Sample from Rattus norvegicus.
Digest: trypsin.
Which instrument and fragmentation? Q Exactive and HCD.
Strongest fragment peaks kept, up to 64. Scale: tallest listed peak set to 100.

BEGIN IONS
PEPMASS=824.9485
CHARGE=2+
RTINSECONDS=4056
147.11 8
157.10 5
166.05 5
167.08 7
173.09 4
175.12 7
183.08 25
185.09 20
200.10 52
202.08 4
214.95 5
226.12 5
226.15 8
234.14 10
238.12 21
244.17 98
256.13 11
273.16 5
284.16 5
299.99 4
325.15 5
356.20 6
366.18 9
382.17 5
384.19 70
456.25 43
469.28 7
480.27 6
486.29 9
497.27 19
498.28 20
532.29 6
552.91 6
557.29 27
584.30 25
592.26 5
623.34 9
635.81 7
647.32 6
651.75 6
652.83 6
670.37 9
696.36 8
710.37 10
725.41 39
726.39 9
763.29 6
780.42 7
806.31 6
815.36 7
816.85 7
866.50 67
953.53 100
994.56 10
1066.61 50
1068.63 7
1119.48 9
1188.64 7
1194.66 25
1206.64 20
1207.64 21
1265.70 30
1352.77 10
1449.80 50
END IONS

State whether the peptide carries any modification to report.
Negative.

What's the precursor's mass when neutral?
Applying (m/z − 1.00728) × 2 yields 1647.882 Da.

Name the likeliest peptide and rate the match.
  AQPSAQISPVLTPDPK	99%

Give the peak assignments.
| m/z | ion |
|---|---|
| 147.11 | y1 |
| 244.17 | y2 |
| 456.25 | y4 |
| 557.29 | y5 |
| 670.37 | y6 |
| 866.50 | y8 |
| 953.53 | y9 |
| 1066.61 | y10 |
| 1194.66 | y11 |
| 1265.70 | y12 |
| 1352.77 | y13 |
| 1449.80 | y14 |
| 725.41 | y14²⁺ |
| 200.10 | b2 |
| 384.19 | b4 |
| 696.36 | b7 |
| 226.15 | y2-H2O |
| 780.42 | y15-H2O²⁺ |
| 183.08 | b2-NH3 |
| 366.18 | b4-H2O |
| 157.10 | internal PS-CO |
| 167.08 | internal PS-H2O |
| 185.09 | internal PS |
| 226.12 | internal QP |
| 238.12 | internal PSA-H2O |
| 256.13 | internal PSA |
| 284.16 | internal SPV |
| 497.27 | internal PSAQI |
| 584.30 | internal PSAQIS |
| 623.34 | internal PVLTPD |

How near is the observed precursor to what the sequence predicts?
Calculated m/z 824.9489 implies an error of -0.4 ppm.

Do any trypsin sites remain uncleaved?
Zero.

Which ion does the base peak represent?
m/z 953.53 = y9; the last 9 residues (SPVLTPDPK), charge 1+.